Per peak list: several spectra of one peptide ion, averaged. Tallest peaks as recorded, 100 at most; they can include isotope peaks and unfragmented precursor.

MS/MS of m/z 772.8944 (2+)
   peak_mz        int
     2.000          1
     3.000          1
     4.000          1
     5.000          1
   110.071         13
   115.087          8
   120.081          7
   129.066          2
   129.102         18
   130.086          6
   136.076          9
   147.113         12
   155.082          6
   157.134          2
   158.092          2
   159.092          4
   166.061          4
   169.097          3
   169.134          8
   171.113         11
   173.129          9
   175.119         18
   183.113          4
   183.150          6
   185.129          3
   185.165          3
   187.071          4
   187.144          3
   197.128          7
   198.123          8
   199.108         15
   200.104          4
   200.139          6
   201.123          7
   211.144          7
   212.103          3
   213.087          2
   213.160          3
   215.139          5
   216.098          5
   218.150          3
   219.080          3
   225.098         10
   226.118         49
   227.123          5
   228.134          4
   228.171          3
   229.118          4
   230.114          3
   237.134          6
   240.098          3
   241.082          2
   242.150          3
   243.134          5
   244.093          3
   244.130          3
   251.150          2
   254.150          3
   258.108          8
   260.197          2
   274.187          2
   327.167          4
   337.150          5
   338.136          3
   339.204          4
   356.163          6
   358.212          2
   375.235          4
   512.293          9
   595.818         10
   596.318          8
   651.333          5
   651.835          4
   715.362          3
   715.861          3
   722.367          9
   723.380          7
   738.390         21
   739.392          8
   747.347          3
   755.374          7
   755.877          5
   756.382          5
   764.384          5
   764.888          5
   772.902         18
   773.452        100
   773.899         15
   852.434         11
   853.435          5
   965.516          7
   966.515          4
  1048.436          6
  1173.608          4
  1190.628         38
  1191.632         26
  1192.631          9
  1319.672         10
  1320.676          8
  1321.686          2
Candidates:
* PQEPQLNPEHTVR - near certain
Mods: none
From protein: Energy-dependent translational throttle protein EttA (ettA, P0A9W3)
Location: 75-87
Order not shown by the fragments: P1-Q2, P4-Q5, P8-E9
Peak annotations: 110.071 immonium H | 158.092 y1-NH3 | 173.129 internal-TV-CO | 175.119 y1 | 183.113 internal-TV-H2O | 198.123 a2 | 200.139 internal-LN-CO | 201.123 internal-TV | 212.103 internal-NP | 226.118 b2 | 227.123 b2 13C | 228.134 internal-LN | 230.114 internal-QE-CO | 240.098 internal-QE-H2O | 242.150 internal-QL | 258.108 internal-QE | 274.187 y2 | 327.167 a3 | 337.150 b3-H2O | 338.136 b3-NH3 | 339.204 internal-PQL | 358.212 y3-NH3 | 375.235 y3 | 512.293 y4 | 595.818 y10 2+ | 596.318 y10 2+ 13C | 651.333 y11-H2O 2+ | 651.835 y11-H2O 2+ 13C | 715.362 y12-H2O 2+ | 715.861 y12-H2O 2+ 13C | 738.390 y6 | 739.392 y6 13C | 764.384 precursor-NH3 2+ | 764.888 precursor-NH3 2+ 13C | 772.902 precursor 2+ | 852.434 y7 | 853.435 y7 13C | 965.516 y8 | 966.515 y8 13C | 1173.608 y10-NH3 | 1190.628 y10 | 1191.632 y10 13C | 1192.631 y10 13C2 | 1319.672 y11 | 1320.676 y11 13C | 1321.686 y11 13C2

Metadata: Taxon: Escherichia coli. The fragments were produced by HCD.